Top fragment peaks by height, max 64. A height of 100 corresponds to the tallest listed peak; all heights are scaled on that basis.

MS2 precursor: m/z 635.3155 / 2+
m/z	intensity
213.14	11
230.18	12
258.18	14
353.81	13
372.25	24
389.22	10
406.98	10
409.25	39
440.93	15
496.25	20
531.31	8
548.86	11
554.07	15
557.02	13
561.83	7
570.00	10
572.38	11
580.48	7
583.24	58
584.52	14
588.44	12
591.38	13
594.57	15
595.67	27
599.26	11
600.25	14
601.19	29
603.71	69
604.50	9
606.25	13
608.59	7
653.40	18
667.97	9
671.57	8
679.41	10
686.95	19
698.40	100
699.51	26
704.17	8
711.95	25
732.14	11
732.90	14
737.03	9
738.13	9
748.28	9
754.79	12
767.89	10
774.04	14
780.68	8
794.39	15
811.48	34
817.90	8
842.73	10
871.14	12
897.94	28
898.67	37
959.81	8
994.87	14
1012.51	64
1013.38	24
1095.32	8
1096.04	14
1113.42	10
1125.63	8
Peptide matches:
* [+57.0215]-VTNSLDSSPHR [0.90]
Modified residues: carbamidomethylation on the N-terminus; Elemental formula: C51H84N18O20; Monoisotopic mass: 1268.6109 Da; Cleavages seen: 8 of 10; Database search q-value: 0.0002; Protein: Ryanodine receptor 2 (Ryr2, E9Q401); Location: 4542-4552; Neutral mass: 1268.616 Da
Annotated peaks: 230.18 a2, 258.18 b2, 372.25 b3, 409.25 y3, 496.25 y4, 572.38 b5, 583.24 y5, 698.40 y6, 699.51 y6 13C, 794.39 y7-NH3, 811.48 y7, 898.67 y8, 1012.51 y9, 1013.38 y9 13C, 1113.42 y10

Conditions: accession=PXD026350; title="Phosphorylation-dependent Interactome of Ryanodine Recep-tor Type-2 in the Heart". The sample was obtained from Mus musculus. Sample details: material: heart ventricle lysate. Enzyme used for proteolysis: trypsin. Spectra were recorded on LTQ Orbitrap Discovery using CID fragmentation. The fragment scans are low resolution (about ±0.5 m/z).